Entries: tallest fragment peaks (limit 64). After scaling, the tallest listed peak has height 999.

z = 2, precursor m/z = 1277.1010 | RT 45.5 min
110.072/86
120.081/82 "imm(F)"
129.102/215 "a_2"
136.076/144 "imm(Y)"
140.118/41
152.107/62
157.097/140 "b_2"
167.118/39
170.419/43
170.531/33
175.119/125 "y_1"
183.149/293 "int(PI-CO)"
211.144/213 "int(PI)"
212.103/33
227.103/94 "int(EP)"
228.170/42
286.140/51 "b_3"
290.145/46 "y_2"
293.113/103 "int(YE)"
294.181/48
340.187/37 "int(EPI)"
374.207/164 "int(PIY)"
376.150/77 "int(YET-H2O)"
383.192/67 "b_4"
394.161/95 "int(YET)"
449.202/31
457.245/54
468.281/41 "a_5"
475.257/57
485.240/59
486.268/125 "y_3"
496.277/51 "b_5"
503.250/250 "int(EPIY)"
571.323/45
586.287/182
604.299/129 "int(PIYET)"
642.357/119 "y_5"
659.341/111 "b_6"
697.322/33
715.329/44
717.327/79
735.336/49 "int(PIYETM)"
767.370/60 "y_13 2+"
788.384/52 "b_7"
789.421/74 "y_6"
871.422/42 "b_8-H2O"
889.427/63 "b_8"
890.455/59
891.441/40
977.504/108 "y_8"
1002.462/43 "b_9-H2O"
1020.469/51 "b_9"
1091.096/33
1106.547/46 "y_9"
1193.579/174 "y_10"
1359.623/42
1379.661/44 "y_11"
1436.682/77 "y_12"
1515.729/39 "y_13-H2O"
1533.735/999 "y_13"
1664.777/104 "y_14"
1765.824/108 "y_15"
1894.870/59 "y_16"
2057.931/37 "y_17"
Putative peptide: GVEPIYETMPGWSESTFGVK[+68.0262]DR - 0.99
Error: -0.7 ppm
Bond coverage: 18 of 21
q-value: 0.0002
Protein: Adenylosuccinate synthetase (purA, P0A7D6)
Taxon: Escherichia coli
Order not fixed by the main ion series: G1-V2, S15-T16, G18-V19

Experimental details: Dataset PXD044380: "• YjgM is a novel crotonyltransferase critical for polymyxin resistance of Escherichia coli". Sample origin: Escherichia coli. Recorded for this sample: material: whole-cell protein; genotype: wild type; extract: crotonyl-lysine peptide enrichment. The proteins were cleaved with trypsin. Acquired on Q Exactive with HCD.